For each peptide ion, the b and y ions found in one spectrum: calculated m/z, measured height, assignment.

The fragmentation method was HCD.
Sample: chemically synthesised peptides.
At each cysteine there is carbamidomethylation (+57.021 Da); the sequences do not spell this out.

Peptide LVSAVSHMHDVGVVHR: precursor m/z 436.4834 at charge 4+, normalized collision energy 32
  156.593; 3% y_2++
  175.119; 43% y_1
  206.127; 6% y_3++
  213.160; 33% b_2
  255.661; 2% y_4++
  284.172; 5% y_5++
  300.192; 2% b_3
  312.178; 25% y_2
  333.706; 4% y_6++
  391.219; 3% y_7++
  396.201; 3% y_10+++
  411.246; 45% y_3
  425.212; 8% y_11+++
  458.235; 10% y_12+++
  459.749; 16% y_8++
  481.914; 6% y_13+++
  510.315; 15% y_4
  510.925; 13% y_14+++
  525.269; 18% y_9++
  539.261; 2% b_10++
  567.336; 100% y_5
  593.799; 33% y_10++
  617.306; 2% b_12++
  637.315; 81% y_11++
  666.405; 48% y_6
  686.849; 49% y_12++
  722.367; 19% y_13++
  765.883; 25% y_14++
  781.432; 42% y_7
  918.490; 48% y_8
  1049.531; 27% y_9
  1273.622; 2% y_11

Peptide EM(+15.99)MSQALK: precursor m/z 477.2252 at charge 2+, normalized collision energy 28
  147.113; 28% y_1
  260.197; 16% y_2
  277.085; 10% b_2
  331.234; 24% y_3
  339.186; 4% y_6++
  408.126; 1% b_3
  412.704; 9% y_7++
  459.293; 15% y_4
  546.325; 69% y_5
  677.365; 100% y_6
  694.253; 2% b_6
  824.400; 2% y_7

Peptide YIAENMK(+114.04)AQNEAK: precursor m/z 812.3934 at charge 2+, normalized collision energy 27
  147.113; 13% y_1
  218.150; 22% y_2
  277.155; 73% b_2
  347.193; 9% y_3
  348.192; 30% b_3
  461.235; 28% y_4
  477.234; 15% b_4
  517.258; 7% y_8++
  574.280; 19% y_9++
  589.294; 30% y_5
  591.277; 9% b_5
  638.801; 17% y_10++
  639.301; 8% b_10++
  660.331; 81% y_6
  674.320; 100% y_11++
  722.318; 12% b_6
  730.862; 14% y_12++
  739.341; 4% b_12++
  902.469; 66% y_7
  964.456; 13% b_7
  1033.510; 46% y_8
  1035.493; 11% b_8
  1147.552; 69% y_9
  1163.551; 6% b_9
  1276.595; 44% y_10
  1277.594; 15% b_10
  1347.632; 94% y_11
  1406.637; 6% b_11
  1477.674; 3% b_12

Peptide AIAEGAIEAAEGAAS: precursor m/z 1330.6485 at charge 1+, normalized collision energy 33
  177.087; 2% y_2
  185.128; 13% b_2
  256.166; 13% b_3
  385.208; 24% b_4
  434.188; 3% y_5
  442.230; 53% b_5
  513.267; 100% b_6
  626.351; 22% b_7
  755.393; 17% b_8
  826.430; 13% b_9
  897.468; 4% b_10

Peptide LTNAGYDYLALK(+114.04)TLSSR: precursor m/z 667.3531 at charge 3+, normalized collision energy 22
  175.119; 2% y_1
  215.139; 31% b_2
  262.151; 4% y_2
  329.182; 11% b_3
  349.183; 13% y_3
  400.219; 14% b_4
  403.230; 6% y_6++
  459.772; 9% y_7++
  462.267; 7% y_4
  495.291; 8% y_8++
  563.315; 21% y_5
  633.364; 5% y_10++
  690.878; 8% y_11++
  719.372; 4% b_12++
  772.409; 9% y_12++
  800.920; 59% y_13++
  805.453; 10% y_6
  836.439; 28% y_14++
  893.460; 100% y_15++
  918.537; 6% y_7
  943.984; 25% y_16++
  989.574; 9% y_8
  1102.658; 3% y_9
  1265.721; 3% y_10

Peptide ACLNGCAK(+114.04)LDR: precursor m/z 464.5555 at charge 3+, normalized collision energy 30
  175.119; 55% y_1
  232.075; 96% b_2
  290.146; 56% y_2
  345.159; 7% b_3
  358.706; 8% y_5++
  403.230; 100% y_3
  438.721; 22% y_6++
  467.232; 55% y_7++
  524.254; 48% y_8++
  580.796; 25% y_9++
  645.368; 56% y_4
  660.811; 10% y_10++
  716.405; 80% y_5
  876.436; 30% y_6
  933.457; 80% y_7
  1047.500; 33% y_8

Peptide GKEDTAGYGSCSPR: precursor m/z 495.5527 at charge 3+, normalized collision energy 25
  175.119; 2% y_1
  186.124; 7% b_2
  260.121; 12% y_4++
  272.172; 8% y_2
  301.643; 3% b_6++
  303.637; 11% y_5++
  315.166; 1% b_3
  330.153; 2% b_7++
  332.148; 15% y_6++
  359.204; 27% y_3
  411.685; 6% b_8++
  413.679; 14% y_7++
  430.193; 4% b_4
  440.196; 4% b_9++
  442.190; 4% y_8++
  477.709; 1% y_9++
  483.712; 3% b_10++
  519.234; 45% y_4
  531.241; 5% b_5
  602.278; 13% b_6
  606.266; 34% y_5
  650.267; 21% y_12++
  659.299; 48% b_7
  663.288; 100% y_6
  822.363; 16% b_8
  826.351; 7% y_7
  879.384; 9% b_9
  883.373; 9% y_8
  966.416; 3% b_10

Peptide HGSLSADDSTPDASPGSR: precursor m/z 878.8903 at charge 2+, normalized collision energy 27
  175.119; 7% y_1
  195.088; 91% b_2
  282.120; 35% b_3
  395.204; 46% b_4
  416.225; 59% y_4
  482.236; 24% b_5
  503.257; 26% y_5
  553.273; 17% b_6
  574.294; 100% y_6
  668.300; 39% b_7
  689.321; 4% y_7
  783.327; 54% b_8
  786.374; 80% y_8
  810.361; 9% y_17++
  887.422; 17% y_9
  971.406; 30% b_10
  974.454; 59% y_10
  1089.481; 37% y_11
  1183.486; 48% b_12
  1204.508; 33% y_12
  1254.523; 9% b_13
  1275.545; 30% y_13
  1341.555; 15% b_14
  1362.577; 50% y_14
  1475.661; 17% y_15
  1562.693; 41% y_16
  1619.714; 26% y_17

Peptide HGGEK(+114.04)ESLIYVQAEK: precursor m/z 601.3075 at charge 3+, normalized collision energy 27
  147.113; 5% y_1
  195.088; 5% b_2
  252.109; 1% b_3
  276.155; 4% y_2
  312.148; 6% b_5++
  347.193; 12% y_3
  369.195; 3% y_6++
  376.670; 10% b_6++
  381.152; 9% b_4
  420.186; 9% b_7++
  425.737; 4% y_7++
  475.251; 18% y_4
  476.728; 29% b_8++
  533.270; 12% b_9++
  574.320; 36% y_5
  614.801; 5% b_10++
  623.290; 6% b_5
  664.336; 1% b_11++
  728.365; 1% b_12++
  737.383; 100% y_6
  752.332; 14% b_6
  775.907; 1% y_12++
  832.928; 1% y_14++
  839.364; 9% b_7
  850.467; 60% y_7
  952.448; 19% b_8
  963.551; 13% y_8
  1050.583; 13% y_9
  1065.532; 5% b_9
  1179.626; 3% y_10